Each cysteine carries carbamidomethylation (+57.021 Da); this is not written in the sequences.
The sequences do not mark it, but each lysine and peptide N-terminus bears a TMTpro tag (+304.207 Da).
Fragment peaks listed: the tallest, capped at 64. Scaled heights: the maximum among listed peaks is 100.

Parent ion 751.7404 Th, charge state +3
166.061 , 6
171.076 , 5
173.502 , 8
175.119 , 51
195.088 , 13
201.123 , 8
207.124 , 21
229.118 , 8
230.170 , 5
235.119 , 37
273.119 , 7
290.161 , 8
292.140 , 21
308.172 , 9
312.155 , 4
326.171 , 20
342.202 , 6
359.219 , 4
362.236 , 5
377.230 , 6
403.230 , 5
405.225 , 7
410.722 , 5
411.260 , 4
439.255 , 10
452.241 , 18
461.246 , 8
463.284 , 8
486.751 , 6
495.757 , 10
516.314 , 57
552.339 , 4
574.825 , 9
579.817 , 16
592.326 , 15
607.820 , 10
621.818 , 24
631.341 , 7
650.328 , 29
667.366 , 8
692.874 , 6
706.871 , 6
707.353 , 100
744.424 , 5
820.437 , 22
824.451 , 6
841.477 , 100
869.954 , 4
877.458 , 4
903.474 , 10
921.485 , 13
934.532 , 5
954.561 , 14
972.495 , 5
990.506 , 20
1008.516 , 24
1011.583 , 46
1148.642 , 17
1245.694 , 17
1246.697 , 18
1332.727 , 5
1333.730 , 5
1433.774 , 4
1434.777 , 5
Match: GTEDITSPHGIPLDLLDR
P(correct): 0.99
Modified residues: only the fixed ones | Molecular formula: C92[13C]7H162N24[15N]2O33 | Precursor error: +0.9 ppm | Intensity explained: 85% | Cleavages seen: 16 of 17 | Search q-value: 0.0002 | Source protein: RuvB-like 1 (Ruvbl1, P60123)
Peak labels: 175.12: y1, 403.23: y3, 516.31: y4, 631.34: y5, 744.42: y6, 841.48: y7, 954.56: y8, 1011.58: y9, 1148.64: y10, 574.83: y10++, 1245.69: y11, 1332.73: y12, 1433.77: y13, 362.24: b1, 463.28: b2, 592.33: b3, 707.35: b4, 820.44: b5, 921.49: b6, 1008.52: b7, 621.82: b9++, 650.33: b10++, 706.87: b11++, 273.12: y2-NH3, 824.45: y7-NH3, 903.47: b6-H2O, 990.51: b7-H2O, 195.09: internal-HG, 201.12: internal-DI-CO, 207.12: internal-PH-CO, 229.12: internal-DI, 235.12: internal-PH, 292.14: internal-PHG, 308.17: internal-HGI, 326.17: internal-PLD, 342.20: internal-LDL, 405.23: internal-PHGI, 439.26: internal-IPLD, 552.34: internal-PLDLL, 667.37: internal-PLDLLD, 1246.70: y11 M+1, 1333.73: y12 M+1, 1434.78: y13 M+1

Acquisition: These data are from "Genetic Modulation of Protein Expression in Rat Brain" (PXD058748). The origin of the sample is Rattus norvegicus. Sample conditions: material: whole brain. For digestion, trypsin was used. Spectra were recorded on Orbitrap Fusion using HCD fragmentation.